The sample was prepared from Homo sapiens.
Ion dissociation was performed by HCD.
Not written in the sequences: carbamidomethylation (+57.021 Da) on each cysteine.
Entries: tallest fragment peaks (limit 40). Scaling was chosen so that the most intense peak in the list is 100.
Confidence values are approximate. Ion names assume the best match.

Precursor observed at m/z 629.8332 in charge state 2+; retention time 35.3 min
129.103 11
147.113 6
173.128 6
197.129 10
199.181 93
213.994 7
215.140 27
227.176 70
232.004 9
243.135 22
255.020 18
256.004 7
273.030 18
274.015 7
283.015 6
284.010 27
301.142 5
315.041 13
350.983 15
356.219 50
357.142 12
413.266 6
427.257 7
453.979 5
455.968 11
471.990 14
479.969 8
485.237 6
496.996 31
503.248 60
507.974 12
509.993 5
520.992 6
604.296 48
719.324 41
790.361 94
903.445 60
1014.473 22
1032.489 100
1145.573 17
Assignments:
y1 +K	147.11
y5	503.25
y6 +T	604.30
y7 +D	719.32
y8 +A	790.36
y9 +I	903.45
y10 +E	1032.49
y11 +L	1145.57
b2 +IL	227.18
b3 +E	356.22
y1-H2O	129.10
y5-H2O	485.24
y10-H2O	1014.47
a2	199.18
LE-CO internal	215.14
LE internal	243.14
PSGD internal	357.14
LEIA internal	427.26
Best match: ILEIADTPSGDK
Confidence: confident, 99%
Modified residues: none
Theoretical neutral mass: 1257.6452 Da
Bonds covered: 8 of 11
Species: Homo sapiens
Order not shown by the fragments: P8-D11